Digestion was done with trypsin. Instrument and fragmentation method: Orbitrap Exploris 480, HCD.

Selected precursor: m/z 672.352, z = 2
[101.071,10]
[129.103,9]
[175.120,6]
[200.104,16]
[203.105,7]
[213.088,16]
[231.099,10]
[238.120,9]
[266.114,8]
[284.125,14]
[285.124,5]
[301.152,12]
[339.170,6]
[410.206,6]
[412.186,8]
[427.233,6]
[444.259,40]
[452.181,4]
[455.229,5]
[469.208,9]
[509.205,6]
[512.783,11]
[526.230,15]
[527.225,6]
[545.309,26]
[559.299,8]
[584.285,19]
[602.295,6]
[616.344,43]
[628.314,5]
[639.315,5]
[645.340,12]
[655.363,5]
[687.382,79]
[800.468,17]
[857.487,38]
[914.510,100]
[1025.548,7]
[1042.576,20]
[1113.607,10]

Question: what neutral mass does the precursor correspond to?
1342.689 Da, calculated as (m/z − 1.00728) × 2.

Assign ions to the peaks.
- y10, 914.510
- y7, 687.382
- y6, 616.344
- y4, 444.259
- y9, 857.487
- y5, 545.309
- y11, 1042.576
- y8, 800.468
- int(AQ), 200.104
- b2-H2O, 213.088
- b6-H2O, 526.230
- b3-H2O, 284.125
- int(TAQ), 301.152
- y11-H2O++, 512.783
- b2, 231.099
- imm(Q), 101.071
- y12, 1113.607
- b5-H2O, 469.208
- b4-H2O, 412.186
- y11-NH3, 1025.548
- a2, 203.105
- y1, 175.120
- y4-NH3, 427.233
- b7-H2O, 639.315

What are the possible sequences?
* ETAQGGLAATPTAR	99%

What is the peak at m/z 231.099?
The ion at m/z 231.099 is b2, corresponding to the first 2 residues (ET), charge 1+.

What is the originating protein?
L-serine dehydratase (DEACI_0848, A0A8S0VY86), residues 267 to 280.

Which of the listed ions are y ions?
y1, y4, y5, y6, y7, y8, y9, y10, y11 and y12.

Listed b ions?
b2.